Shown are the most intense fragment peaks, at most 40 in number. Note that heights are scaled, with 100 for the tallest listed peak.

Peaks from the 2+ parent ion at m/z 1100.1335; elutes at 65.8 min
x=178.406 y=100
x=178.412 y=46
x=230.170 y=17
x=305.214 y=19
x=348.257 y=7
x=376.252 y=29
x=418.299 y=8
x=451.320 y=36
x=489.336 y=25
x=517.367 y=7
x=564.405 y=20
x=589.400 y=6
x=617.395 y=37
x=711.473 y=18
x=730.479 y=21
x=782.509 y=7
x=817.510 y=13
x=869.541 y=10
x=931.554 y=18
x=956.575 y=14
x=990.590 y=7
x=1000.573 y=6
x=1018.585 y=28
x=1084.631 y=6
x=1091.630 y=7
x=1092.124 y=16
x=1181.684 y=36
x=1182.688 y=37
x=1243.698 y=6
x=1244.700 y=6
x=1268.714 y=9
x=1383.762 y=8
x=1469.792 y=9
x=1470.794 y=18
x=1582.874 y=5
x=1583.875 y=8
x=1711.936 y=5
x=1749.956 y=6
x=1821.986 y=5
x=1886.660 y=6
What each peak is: [(451.320, "y1"), (564.405, "y2"), (711.473, "y3"), (782.509, "y4"), (869.541, "y5"), (956.575, "y6"), (1084.631, "y8"), (1181.684, "y9"), (1268.714, "y10"), (1469.792, "y12"), (1582.874, "y13"), (376.252, "b1"), (489.336, "b2"), (617.395, "b3"), (730.479, "b4"), (817.510, "b5"), (931.554, "b6"), (1018.585, "b7"), (1243.698, "b10"), (1000.573, "b7-H2O"), (1470.794, "b13-H2O"), (348.257, "a1"), (589.400, "a3"), (990.590, "a7"), (1091.630, "p-NH3^2"), (305.214, "whole tag"), (1092.124, "p-NH3^2 iso1"), (1182.688, "y9 iso1"), (1244.700, "b10 iso1"), (1583.875, "y13 iso1")]
Proposed peptide: [TMTpro]-ALQLSNSPGASSAFLK[TMTpro]
Estimated confidence: very strong
Modified residues: a TMTpro tag on the N-terminus and a TMTpro tag on K16
Formula: C86[13C]14H165N21[15N]4O29
Precursor error: -1.4 ppm
Share of listed intensity explained: 70%
Cleavages seen: 14 of 15
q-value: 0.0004

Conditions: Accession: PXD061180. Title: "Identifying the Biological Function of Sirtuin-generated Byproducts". The origin of the sample is Homo sapiens. Sample details: strain: HCT116; material: cell lysate; extract: soluble fraction after 48-58 °C heat gradient; multiplexed treatments: water control, O-acetyl-ADP-ribose, ADP-ribose, nicotinamide, NAD, AMP (1 mM each). Enzymatic digestion was performed using trypsin. Fragment spectra were generated by HCD and measured on Orbitrap Fusion Lumos.